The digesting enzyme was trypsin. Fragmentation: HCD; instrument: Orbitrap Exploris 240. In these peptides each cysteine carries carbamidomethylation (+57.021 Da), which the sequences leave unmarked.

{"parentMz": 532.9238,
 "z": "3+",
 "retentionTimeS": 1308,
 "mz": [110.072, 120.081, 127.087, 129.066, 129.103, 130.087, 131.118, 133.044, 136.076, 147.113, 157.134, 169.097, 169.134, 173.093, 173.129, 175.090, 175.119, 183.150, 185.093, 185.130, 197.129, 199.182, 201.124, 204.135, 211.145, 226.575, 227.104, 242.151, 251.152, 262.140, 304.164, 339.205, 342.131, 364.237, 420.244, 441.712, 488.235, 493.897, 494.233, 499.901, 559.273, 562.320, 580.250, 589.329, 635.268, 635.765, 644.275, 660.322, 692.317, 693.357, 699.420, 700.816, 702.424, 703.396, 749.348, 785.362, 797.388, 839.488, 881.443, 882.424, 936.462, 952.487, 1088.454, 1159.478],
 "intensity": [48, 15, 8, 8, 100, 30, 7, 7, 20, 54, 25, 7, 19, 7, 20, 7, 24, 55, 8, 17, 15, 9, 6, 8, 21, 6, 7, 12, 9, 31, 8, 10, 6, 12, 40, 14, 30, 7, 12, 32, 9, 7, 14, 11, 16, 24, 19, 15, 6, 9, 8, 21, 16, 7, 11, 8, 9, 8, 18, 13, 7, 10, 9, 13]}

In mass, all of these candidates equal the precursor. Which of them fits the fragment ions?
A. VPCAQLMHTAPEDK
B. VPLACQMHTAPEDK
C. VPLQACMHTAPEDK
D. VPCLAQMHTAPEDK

Best fit: C
Looking at matched b and y ions, we get 9 for A, 10 for B, 13 for C and 9 for D.

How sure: almost certain, 99%
Peak assignments: 110.072: H immonium, 129.103: y1-H2O, 130.087: y1-NH3, 133.044: C(cam) immonium, 147.113: y1, 169.134: a2, 197.129: b2, 262.140: y2, 339.205: internal PLQ, 342.131: internal PED, 488.235: y4, 499.901: y13(3+), 559.273: y5, 580.250: y10(2+), 635.268: y11-H2O(2+), 635.765: y11-NH3(2+), 644.275: y11(2+), 660.322: y6, 700.816: y12(2+), 749.348: y13(2+), 797.388: y7, 1088.454: y9, 1159.478: y10